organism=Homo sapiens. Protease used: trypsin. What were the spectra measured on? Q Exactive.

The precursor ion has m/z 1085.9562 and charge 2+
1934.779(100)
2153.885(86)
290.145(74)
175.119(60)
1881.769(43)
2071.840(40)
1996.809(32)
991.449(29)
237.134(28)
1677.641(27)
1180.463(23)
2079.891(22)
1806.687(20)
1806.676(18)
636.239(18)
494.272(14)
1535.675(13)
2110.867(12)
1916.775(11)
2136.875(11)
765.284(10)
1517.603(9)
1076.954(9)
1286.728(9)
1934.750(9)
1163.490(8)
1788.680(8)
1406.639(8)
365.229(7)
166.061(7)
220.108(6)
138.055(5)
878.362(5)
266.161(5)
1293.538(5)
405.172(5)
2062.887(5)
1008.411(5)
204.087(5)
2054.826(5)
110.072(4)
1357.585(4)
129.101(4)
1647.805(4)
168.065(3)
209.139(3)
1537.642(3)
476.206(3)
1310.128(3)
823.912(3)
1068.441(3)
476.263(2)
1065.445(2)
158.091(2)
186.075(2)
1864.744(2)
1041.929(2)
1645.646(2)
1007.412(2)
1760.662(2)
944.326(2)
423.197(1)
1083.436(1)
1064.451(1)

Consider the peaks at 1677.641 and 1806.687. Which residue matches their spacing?
Taking the difference yields 129.046, in agreement with glutamate (E), residue mass 129.043.

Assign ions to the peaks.
y1 +R	175.119
y2 +D	290.145
y3 +D	405.172
y4 +A	476.206
y5 +C[Carbamidomethyl]	636.239
y6 +E	765.284
y7 +L	878.362
y8 +L	991.449
y10 +GD	1163.490
y11 +H[Carbamidomethyl]	1357.585
y12 +C[Carbamidomethyl]	1517.603
y13 +C[Carbamidomethyl]	1677.641
y14 +E	1806.687
y15 +K	1934.779
y16 +H	2071.840
b2 +VH	237.134
b3 +K	365.229
b4 +E	494.272
b7 +C[Carbamidomethyl]C[Carbamidomethyl]H[Carbamidomethyl]	1008.411
b8 +G	1065.445
b9 +D	1180.463
b10 +L	1293.538
b11 +L	1406.639
b12 +E	1535.675
b15 +C[Carbamidomethyl]AD	1881.769
b16 +D	1996.809
y1-NH3	158.091
y14-H2O	1788.680
y15-H2O	1916.775
y16-NH3	2054.826
b4-H2O	476.263
b15-NH3	1864.744
a2	209.139
precursor-H2O++	1076.954
int. HK	266.161
imm H	110.072

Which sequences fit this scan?
VHKEC[Carbamidomethyl]C[Carbamidomethyl]H[Carbamidomethyl]GDLLEC[Carbamidomethyl]ADDR
Reliability: very likely, 90%

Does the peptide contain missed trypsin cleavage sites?
1, after K3.

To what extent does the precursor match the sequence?
Theoretical m/z = 1085.9568, thus error = -0.5 ppm.